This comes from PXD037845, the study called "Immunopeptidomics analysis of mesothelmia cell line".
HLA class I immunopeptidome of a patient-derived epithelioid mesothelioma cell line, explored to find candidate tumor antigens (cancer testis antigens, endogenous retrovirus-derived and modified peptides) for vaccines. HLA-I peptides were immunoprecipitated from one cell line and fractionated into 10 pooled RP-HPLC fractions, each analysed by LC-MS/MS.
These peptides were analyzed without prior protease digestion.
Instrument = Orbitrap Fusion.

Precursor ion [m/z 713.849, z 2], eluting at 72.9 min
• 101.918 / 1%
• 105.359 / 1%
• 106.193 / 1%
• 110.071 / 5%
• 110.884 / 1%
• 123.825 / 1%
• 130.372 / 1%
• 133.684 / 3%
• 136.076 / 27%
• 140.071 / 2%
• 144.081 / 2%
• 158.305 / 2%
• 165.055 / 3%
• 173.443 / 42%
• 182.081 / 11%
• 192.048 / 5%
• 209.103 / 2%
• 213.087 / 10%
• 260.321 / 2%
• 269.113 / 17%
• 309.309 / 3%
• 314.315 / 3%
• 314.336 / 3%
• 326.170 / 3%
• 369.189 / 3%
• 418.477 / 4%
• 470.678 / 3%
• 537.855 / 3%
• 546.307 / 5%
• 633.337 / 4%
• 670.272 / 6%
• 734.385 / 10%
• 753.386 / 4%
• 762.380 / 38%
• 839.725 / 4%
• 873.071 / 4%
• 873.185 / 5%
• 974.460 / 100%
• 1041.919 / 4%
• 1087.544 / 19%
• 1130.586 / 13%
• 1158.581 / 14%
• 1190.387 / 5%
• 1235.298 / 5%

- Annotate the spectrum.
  [(182.08, "y1"), (269.11, "y2"), (546.31, "b4"), (633.34, "b5"), (762.38, "b6"), (974.46, "b8"), (1087.54, "b9"), (1158.58, "b10"), (734.39, "a6"), (1130.59, "a10"), (213.09, "internal-PD"), (326.17, "internal-PDL"), (136.08, "Y immonium")]

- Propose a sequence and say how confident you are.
  REFLSEPDLASY, 0.99

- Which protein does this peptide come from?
  Pre-mRNA-splicing factor ATP-dependent RNA helicase DHX16 (DHX16, O60231), residues 503 to 514.

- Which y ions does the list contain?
  y1 and y2.

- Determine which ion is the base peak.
  m/z 974.460 represents b8, namely the first 8 residues (REFLSEPD), charge 1+.

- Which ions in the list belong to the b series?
  b4, b5, b6, b8, b9 and b10.